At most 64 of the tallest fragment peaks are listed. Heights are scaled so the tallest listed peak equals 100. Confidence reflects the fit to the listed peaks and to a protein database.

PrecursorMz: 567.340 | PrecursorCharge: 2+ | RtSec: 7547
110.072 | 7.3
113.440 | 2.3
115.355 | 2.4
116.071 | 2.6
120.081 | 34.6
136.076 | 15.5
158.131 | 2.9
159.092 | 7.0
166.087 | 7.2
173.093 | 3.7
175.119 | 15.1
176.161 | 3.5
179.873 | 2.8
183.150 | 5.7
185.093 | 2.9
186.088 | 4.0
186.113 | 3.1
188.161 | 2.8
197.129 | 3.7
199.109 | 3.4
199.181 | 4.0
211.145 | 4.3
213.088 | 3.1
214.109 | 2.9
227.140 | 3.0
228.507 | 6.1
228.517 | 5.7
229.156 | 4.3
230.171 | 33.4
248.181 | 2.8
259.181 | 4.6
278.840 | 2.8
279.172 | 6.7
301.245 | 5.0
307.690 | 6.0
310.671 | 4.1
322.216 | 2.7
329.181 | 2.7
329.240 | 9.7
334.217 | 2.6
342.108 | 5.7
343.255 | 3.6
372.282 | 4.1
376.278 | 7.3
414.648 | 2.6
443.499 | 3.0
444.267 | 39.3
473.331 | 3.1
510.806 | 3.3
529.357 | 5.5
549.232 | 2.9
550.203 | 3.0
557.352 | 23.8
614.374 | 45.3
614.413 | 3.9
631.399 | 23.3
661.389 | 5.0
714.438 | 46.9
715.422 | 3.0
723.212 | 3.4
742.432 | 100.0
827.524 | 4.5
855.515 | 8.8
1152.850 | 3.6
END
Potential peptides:
1. [+229.1629]-VDIGQIIF: 0.99
PTMs: a TMT 6/10/11-plex tag on the N-terminus
Formula: C51[13C]4H89N10[15N]O14
Cleavages seen: 7 of 7
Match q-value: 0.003
Protein's organism: Saccharomyces cerevisiae
Peptide ends: one end was not made by the enzyme
Annotated peaks:
742.432 → b5
714.438 → a5
614.374 → b4
444.267 → b2
120.081 → imm. F
230.171 → cleaved tag
557.352 → b3
329.240 → b1
855.515 → b6
166.087 → y1
279.172 → y2
529.357 → a3
301.245 → a1
827.524 → a6
186.088 → int GQ

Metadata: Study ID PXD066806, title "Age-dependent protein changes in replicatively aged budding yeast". Origin (species): Saccharomyces cerevisiae. Recorded for this sample: strain: BY4743 (diploid); material: isolated nuclei. Enzyme: trypsin. Instrument = Q Exactive.